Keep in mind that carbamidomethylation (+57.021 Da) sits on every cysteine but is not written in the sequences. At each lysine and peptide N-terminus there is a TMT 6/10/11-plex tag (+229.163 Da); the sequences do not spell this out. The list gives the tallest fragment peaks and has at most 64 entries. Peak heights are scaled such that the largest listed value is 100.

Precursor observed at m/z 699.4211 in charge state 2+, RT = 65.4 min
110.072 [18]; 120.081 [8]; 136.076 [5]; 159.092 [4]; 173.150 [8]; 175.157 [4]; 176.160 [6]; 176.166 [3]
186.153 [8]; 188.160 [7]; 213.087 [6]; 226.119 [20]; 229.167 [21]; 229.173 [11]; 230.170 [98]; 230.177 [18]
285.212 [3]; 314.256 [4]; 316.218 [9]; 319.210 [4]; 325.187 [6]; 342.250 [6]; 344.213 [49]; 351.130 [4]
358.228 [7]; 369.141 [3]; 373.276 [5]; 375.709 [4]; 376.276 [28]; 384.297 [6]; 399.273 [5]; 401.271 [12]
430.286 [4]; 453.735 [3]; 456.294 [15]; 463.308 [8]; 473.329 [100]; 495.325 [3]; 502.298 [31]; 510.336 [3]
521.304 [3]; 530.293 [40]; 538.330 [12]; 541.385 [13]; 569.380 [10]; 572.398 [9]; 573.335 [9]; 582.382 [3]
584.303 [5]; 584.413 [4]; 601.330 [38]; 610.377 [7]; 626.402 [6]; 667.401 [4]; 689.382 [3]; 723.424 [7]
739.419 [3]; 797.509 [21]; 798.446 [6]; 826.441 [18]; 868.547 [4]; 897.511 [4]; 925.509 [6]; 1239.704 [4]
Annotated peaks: 159.092 W immonium | 226.119 internal PQ | 230.170 intact tag | 316.218 a1 | 325.187 internal PQV | 344.213 b1 | 376.276 y1 | 473.329 y2 | 502.298 a2 | 530.293 b2 | 572.398 y3 | 573.335 a3 | 584.303 b3-NH3 | 601.330 b3 | 797.509 y5 | 798.446 a5 | 826.441 b5 | 868.547 y6 | 897.511 a6 | 925.509 b6
Ranked matches:
1) NWAPQVPK | almost certain
Mods: only the fixed ones | Theoretical neutral mass: 1396.8233 Da | Error: +3.1 ppm | Share of listed intensity explained: 62% | Backbone bonds with an ion: 6 of 7 | From protein: Up-regulator of cell proliferation (URGCP, Q8TCY9) | Observed mass: 1396.828 Da | Order not fixed by the main ion series: P4-Q5

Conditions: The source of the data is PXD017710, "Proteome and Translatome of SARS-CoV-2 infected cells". Sample source (organism): Homo sapiens. Recorded for this sample: run type: fraction series; material: cells; fraction: 7. Protein digestion was performed with trypsin. These are HCD spectra acquired on Q Exactive HF.